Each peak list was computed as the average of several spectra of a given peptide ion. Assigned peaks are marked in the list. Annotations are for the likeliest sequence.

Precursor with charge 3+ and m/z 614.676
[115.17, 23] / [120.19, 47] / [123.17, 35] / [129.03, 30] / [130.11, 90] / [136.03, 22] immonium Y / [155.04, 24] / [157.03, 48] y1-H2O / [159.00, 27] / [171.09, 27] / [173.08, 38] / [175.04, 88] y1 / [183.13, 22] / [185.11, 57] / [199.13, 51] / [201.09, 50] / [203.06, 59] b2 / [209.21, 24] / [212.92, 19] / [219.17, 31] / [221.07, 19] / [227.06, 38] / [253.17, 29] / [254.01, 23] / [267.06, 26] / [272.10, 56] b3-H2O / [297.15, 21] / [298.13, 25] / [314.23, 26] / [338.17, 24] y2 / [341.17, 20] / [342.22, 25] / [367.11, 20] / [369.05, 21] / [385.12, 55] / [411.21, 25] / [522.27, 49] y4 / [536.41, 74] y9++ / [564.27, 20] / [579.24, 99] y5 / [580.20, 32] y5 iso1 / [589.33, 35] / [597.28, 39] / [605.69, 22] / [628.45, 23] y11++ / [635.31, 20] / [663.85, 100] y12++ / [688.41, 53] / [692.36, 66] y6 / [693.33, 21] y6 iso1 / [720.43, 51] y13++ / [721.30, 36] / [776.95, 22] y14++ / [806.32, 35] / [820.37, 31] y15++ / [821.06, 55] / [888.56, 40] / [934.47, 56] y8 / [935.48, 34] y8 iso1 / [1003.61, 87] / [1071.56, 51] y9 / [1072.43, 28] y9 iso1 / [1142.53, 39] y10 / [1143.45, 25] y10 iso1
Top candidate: TTSILALAHELLGPSYR (confidence 99%)
Molecular formula: C83H136N22O25 | Share of listed intensity explained: 44% | Stretches of unproven order: E10-L11, P14-S15

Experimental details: Organism: Zea mays. Ion dissociation was performed by HCD. Fragment masses are of low resolution, good to about 0.5 m/z.